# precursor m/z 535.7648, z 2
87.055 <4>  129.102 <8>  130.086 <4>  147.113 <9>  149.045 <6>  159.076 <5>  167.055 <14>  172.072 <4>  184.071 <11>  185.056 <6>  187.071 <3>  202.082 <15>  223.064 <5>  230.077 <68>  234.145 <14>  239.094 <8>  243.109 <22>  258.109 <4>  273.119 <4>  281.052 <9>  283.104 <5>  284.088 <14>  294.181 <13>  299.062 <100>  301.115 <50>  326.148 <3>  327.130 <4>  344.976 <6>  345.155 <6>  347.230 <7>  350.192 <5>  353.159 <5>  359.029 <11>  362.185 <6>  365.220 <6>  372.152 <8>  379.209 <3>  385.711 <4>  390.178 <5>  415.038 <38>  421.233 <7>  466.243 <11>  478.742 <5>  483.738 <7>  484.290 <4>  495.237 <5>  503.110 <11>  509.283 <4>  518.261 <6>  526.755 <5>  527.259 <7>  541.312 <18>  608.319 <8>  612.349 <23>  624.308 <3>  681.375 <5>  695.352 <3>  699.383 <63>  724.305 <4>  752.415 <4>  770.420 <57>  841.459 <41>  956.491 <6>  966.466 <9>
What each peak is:
- 87.055: a1
- 129.102: y1-H2O
- 130.086: y1-NH3
- 147.113: y1
- 159.076: internal AS
- 187.071: internal DA
- 202.082: a2
- 230.077: b2
- 234.145: y2
- 258.109: internal DAA
- 273.119: a3
- 283.104: b3-H2O
- 284.088: b3-NH3
- 301.115: b3
- 347.230: y3
- 350.192: y7++
- 353.159: internal SAGH
- 372.152: b4
- 379.209: internal AGHI
- 385.711: y8++
- 421.233: y9++
- 478.742: y10++
- 484.290: y4
- 526.755: parent-H2O++
- 527.259: parent-NH3++
- 541.312: y5
- 612.349: y6
- 681.375: y7-H2O
- 699.383: y7
- 724.305: b8
- 752.415: y8-H2O
- 770.420: y8
- 841.459: y9
- 956.491: y10
Hits:
* NDAASAGHISK (prob. 99%)
Mods: none
Elemental formula: C43H71N15O17
Backbone bonds with an ion: 10 of 10
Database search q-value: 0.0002
Precursor neutral mass: 1069.515 Da
Residues whose order the peaks leave open: none

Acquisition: Recorded for this sample: organism: Saccharomyces cerevisiae. Proteins were digested with trypsin. MS2 fragmentation method: HCD.